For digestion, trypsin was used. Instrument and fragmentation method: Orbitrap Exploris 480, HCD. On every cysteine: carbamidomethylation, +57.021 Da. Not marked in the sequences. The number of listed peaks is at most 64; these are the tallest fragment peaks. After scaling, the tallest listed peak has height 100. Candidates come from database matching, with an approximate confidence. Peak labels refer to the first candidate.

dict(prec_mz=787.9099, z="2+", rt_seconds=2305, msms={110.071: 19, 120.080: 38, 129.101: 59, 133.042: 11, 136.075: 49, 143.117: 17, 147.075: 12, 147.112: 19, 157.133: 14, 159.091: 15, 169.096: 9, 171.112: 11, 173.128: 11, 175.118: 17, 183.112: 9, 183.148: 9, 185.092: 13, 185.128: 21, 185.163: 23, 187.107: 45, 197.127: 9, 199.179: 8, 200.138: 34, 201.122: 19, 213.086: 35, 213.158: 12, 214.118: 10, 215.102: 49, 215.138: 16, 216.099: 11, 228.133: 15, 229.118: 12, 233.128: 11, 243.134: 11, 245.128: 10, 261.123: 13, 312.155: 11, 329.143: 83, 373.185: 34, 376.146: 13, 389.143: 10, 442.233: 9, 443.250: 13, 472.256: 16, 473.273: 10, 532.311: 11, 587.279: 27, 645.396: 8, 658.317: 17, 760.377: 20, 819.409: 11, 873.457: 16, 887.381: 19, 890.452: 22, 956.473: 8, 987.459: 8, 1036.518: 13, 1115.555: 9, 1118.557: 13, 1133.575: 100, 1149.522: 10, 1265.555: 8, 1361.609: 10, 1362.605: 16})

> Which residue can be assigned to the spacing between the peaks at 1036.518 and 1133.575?
Measured gap 97.057 versus residue mass 97.053: a match to proline (P).

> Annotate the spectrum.
147.112 (y1), 473.273 (y5), 760.377 (y8), 873.457 (y9), 1036.518 (y10), 1133.575 (y11), 215.102 (b2), 329.143 (b3), 442.233 (b4), 129.101 (y1-H2O), 1115.555 (y11-H2O), 187.107 (a2), 136.075 (Imm-Y)

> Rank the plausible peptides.
- DVNLPYITADATGPK, 0.99